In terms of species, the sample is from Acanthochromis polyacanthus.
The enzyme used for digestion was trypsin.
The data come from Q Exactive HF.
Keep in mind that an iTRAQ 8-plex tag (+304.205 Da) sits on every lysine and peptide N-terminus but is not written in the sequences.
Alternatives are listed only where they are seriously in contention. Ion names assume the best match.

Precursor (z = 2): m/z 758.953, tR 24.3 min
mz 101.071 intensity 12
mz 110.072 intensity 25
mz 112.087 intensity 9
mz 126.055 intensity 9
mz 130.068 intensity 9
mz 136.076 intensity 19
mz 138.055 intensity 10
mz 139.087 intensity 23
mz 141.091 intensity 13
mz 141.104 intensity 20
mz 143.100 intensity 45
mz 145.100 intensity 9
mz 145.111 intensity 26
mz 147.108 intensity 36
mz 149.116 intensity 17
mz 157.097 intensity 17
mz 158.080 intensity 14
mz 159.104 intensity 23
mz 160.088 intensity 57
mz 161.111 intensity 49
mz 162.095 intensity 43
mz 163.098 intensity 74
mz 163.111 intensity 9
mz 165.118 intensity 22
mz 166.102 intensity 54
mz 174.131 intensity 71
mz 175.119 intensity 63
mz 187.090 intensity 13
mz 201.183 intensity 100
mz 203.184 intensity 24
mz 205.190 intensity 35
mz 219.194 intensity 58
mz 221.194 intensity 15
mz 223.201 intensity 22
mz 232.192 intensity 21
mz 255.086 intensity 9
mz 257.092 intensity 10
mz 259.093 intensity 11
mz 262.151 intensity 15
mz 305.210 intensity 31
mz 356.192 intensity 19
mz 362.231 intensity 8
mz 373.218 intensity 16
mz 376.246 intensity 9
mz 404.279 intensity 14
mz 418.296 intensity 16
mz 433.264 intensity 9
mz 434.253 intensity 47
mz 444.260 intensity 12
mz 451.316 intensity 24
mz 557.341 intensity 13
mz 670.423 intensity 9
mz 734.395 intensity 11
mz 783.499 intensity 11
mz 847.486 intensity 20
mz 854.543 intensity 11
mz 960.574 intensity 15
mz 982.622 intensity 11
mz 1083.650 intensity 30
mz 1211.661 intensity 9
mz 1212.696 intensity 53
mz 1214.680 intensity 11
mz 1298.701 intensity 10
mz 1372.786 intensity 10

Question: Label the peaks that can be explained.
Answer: y1 +R 175.119 | y3 +PT 373.218 | y4 +A 444.260 | y5 +L 557.341 | y6 +I 670.423 | y7 +L 783.499 | y8 +A 854.543 | y9 +Q 982.622 | y10 +T 1083.650 | b1 +E 434.253 | b4 +TQA 734.395 | b5 +L 847.486 | b6 +I 960.574 | y3-NH3 356.192 | Imm-Q 101.071 | Imm-R-NH3 112.087 | whole tag 305.210

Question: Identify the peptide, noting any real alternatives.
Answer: ETQALILAPTR
Confidence: 0.99

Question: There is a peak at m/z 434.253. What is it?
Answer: m/z 434.253, ion b1, the first residue (E), charge 1+.

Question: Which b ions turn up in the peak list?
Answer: b1, b4, b5 and b6.